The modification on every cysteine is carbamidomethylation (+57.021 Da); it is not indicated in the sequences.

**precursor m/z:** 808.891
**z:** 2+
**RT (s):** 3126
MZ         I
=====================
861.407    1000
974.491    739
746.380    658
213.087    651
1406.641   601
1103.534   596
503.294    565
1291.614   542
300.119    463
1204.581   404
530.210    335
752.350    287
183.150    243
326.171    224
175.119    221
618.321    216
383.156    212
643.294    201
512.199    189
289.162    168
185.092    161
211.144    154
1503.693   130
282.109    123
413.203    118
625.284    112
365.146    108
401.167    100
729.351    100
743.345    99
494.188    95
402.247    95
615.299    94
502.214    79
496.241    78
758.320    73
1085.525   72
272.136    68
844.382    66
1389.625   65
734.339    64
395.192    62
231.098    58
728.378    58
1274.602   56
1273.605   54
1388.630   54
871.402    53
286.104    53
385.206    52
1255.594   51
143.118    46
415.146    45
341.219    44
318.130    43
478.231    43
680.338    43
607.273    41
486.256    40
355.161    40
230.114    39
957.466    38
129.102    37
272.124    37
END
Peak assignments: y1 175.119; a2 183.150; PD-CO internal 185.092; b2 211.144; PD internal 213.087; TE internal 231.098; y2-NH3 272.136; PDS-H2O internal 282.109; y2 289.162; PDS internal 300.119; STE internal 318.130; b3 326.171; a4 385.206; b4-H2O 395.192; PDST internal 401.167; y3 402.247; b4 413.203; b5-H2O 496.241; y4 503.294; PDSTE internal 530.210; a6 615.299; y5 618.321; b6-H2O 625.284; b6 643.294; y6-NH3 729.351; y13-H2O++ 743.345; y6 746.380; y13++ 752.350; y7-NH3 844.382; y7 861.407; b8 871.402; y8-NH3 957.466; y8 974.491; y9-H2O 1085.525; y9 1103.534; y10 1204.581; y11-H2O 1273.605; y11-H2O M+1 1274.602; y11 1291.614; y12-H2O 1388.630; y12-NH3 1389.625; y12 1406.641; y13 1503.693
Candidate sequences: {"LPDSTEIDQDTINR": "firm, 99%"}
Modifications: none
Formula: C66H109N19O28
Calculated mass: 1615.7689 Da
Share of listed intensity explained: 88%
Bond coverage: 13 of 13
Protein: Collagen alpha-2(VI) chain (COL6A2, P12110)
Protein positions: 220-233

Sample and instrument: This one is from Homo sapiens. Experimental condition: clinical group: histologically normal; time: fetal; material: placenta; extract: basic reversed-phase peptide fractionation; method: basic reversed-phase fractionation, LTQ Orbitrap Elite; fraction: 23. The spectra were recorded with HCD fragmentation.